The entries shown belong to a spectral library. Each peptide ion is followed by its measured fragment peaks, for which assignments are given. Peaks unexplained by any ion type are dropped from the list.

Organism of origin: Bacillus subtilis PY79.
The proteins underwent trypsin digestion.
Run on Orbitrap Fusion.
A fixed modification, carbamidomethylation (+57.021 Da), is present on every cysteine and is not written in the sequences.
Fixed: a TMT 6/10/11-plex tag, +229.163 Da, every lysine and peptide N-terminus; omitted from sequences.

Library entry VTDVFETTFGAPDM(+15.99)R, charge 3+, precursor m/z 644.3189
120.081 83 imm(F)
230.171 31 intact tag
258.156 43 y2-64
322.155 15 y2
329.239 9 b1
470.237 14 y4-64
534.236 14 y4
545.315 100 b3
598.296 38 y6-64
662.295 19 y6
745.365 28 y7-64
763.459 8 a5
791.453 51 b5
809.365 7 y7
846.414 11 y8-64
892.503 7 a6
920.495 27 b6
947.463 9 y9-64
1003.532 11 b7-18
Posterior probability: 99%